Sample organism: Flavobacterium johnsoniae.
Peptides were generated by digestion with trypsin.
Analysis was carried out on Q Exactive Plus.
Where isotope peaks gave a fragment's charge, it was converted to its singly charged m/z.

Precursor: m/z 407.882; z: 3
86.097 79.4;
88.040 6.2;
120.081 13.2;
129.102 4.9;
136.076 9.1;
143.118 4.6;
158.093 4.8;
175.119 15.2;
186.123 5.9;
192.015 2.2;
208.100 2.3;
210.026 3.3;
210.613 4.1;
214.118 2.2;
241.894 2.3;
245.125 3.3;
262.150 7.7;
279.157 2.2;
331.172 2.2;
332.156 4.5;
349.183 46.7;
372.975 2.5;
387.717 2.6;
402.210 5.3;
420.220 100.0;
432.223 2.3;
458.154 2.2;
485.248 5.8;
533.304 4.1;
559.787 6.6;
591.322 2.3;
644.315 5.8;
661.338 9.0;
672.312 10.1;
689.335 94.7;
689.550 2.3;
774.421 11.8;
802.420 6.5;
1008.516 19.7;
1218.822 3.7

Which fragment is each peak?
175.119 -> y1, 262.150 -> y2, 349.183 -> y3, 420.220 -> y4, 210.613 -> y4++, 533.304 -> y5, 1008.516 -> y9, 214.118 -> b2, 485.248 -> b4, 689.335 -> b6, 802.420 -> b7, 158.093 -> y1-NH3, 245.125 -> y2-NH3, 331.172 -> y3-H2O, 332.156 -> y3-NH3, 672.312 -> b6-NH3, 186.123 -> a2, 661.338 -> a6, 774.421 -> a7, 402.210 -> parent-NH3+++, 86.097 -> imm(L/I), 88.040 -> imm(D), 120.081 -> imm(F)

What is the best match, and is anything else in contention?
NVRDFGIASSR
P(correct): 0.99
Runners-up: none

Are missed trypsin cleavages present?
Cleavage did not occur after R3; the total is 1.